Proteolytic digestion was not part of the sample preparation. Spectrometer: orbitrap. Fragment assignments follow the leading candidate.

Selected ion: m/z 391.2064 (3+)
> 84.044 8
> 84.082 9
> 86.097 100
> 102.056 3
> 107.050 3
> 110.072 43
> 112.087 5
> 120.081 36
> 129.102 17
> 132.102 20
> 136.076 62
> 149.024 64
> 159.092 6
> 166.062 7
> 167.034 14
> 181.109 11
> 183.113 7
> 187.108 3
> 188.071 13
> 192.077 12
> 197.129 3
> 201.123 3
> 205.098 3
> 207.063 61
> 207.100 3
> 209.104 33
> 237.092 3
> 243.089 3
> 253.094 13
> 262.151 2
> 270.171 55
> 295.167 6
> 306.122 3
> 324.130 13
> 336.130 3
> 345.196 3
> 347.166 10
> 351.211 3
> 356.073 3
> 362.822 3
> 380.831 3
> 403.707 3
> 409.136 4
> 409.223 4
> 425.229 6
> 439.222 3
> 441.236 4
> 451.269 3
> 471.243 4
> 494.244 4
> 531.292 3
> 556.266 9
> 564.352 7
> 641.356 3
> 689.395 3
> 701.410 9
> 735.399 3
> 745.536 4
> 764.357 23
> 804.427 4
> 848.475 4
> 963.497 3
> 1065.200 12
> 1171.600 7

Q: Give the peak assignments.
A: 132.10 (y1), 295.17 (y2), 564.35 (y4), 701.41 (y5), 351.21 (y5++), 848.48 (y6), 963.50 (y7), 209.10 (b2), 324.13 (b3), 764.36 (b6), 439.22 (b7++), 306.12 (b3-H2O), 181.11 (a2), 1171.60 (prec), 253.09 (internal-HD), 441.24 (internal-FHR), 556.27 (internal-DFHR), 86.10 (Imm-L/I), 110.07 (Imm-H), 112.09 (Imm-R-NH3), 120.08 (Imm-F), 136.08 (Imm-Y)

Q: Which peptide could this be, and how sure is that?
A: AHDFHRIYI, probability 0.99